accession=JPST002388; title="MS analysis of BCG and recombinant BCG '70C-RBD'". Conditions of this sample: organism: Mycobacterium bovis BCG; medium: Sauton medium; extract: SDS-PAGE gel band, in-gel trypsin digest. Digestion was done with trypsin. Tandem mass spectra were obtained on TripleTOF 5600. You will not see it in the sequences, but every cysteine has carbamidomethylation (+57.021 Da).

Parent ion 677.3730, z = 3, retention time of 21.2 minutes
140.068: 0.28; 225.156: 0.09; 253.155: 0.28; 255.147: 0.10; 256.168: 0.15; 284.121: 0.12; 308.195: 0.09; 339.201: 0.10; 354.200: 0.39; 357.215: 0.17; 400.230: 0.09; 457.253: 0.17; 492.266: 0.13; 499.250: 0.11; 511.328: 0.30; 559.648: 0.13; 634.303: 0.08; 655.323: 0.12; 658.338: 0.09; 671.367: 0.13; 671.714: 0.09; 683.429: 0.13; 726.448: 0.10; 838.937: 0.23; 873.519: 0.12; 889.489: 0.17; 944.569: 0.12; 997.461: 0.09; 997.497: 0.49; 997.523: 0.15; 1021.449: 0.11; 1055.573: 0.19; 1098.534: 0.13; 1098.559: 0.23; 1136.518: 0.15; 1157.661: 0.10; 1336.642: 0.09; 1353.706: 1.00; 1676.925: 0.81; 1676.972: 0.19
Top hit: [Acetyl]-PLTPADVHNVAFSKPPIGK
P(correct): 0.90
Modifications: acetylation on the N-terminus | Calculated mass: 2029.0997 Da | Intensity explained: 48% | Bond coverage: 8 of 18
Peak identities:
m/z 511.328: y5+
m/z 256.168: y5++
m/z 726.448: y7+
m/z 873.519: y8+
m/z 944.569: y9+
m/z 1157.661: y11+
m/z 1676.925: y16+
m/z 838.937: y16++
m/z 559.648: y16+++
m/z 889.489: y17++
m/z 140.068: b1+
m/z 253.155: b2+
m/z 354.200: b3+
m/z 225.156: a2+
m/z 671.367: p-H2O+++
m/z 671.714: p-NH3+++
m/z 284.121: internal PAD
m/z 308.195: internal PPI
m/z 634.303: internal PADVHN